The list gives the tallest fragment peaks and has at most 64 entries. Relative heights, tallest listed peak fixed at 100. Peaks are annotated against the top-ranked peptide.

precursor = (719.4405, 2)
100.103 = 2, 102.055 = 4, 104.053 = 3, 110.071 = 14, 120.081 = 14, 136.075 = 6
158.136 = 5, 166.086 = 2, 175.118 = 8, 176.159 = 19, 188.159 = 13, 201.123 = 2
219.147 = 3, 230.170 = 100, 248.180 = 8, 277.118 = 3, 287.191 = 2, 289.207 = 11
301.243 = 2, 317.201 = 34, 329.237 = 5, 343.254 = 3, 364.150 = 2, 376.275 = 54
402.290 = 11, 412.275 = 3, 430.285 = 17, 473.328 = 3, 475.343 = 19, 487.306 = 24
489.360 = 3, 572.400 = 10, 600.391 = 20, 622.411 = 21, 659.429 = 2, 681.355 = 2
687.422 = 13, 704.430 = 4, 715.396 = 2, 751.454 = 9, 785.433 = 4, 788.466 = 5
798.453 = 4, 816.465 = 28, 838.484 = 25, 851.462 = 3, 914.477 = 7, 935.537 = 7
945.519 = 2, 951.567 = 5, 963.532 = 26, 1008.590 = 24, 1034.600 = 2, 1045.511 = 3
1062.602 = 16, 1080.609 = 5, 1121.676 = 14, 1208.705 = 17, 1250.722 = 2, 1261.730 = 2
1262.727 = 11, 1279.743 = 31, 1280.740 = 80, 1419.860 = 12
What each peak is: 376.275 is y1 +K[TMT6plex]; 475.343 is y2 +V; 622.411 is y3 +F; 751.454 is y4 +E; 838.484 is y5 +S; 951.567 is y6 +L; 1008.590 is y7 +G; 1121.676 is y8 +L; 317.201 is b1 +[TMT6plex]-S; 430.285 is b2 +L; 487.306 is b3 +G; 600.391 is b4 +L; 687.422 is b5 +S; 816.465 is b6 +E; 963.532 is b7 +F; 1062.602 is b8 +V; 412.275 is b2-18; 798.453 is b6-18; 945.519 is b7-18; 289.207 is a1; 402.290 is a2; 572.400 is a4; 659.429 is a5; 788.466 is a6; 935.537 is a7; 1034.600 is a8; 201.123 is int. LS; 277.118 is int. EF; 364.150 is int. SEF; 102.055 is E immonium; 120.081 is F immonium; 230.170 is whole tag
Candidates, best first:
1) [TMT6plex]-SLGLSEFVK[TMT6plex] | firm
PTMs: a TMT 6/10/11-plex tag on the N-terminus and a TMT 6/10/11-plex tag on K9; Molecular formula: C61[13C]8H114N12[15N]2O18; Calculated mass: 1436.8645 Da; Mass error: +1.4 ppm; Share of listed intensity explained: 65%; Cleavages seen: 8 of 8; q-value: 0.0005; Species: Nematostella vectensis

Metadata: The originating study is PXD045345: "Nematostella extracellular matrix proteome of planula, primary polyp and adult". Sample: Nematostella vectensis. Experimental condition: material: decellularized mesoglea (extracellular matrix). The digest was prepared with trypsin. Instrument = Q Exactive.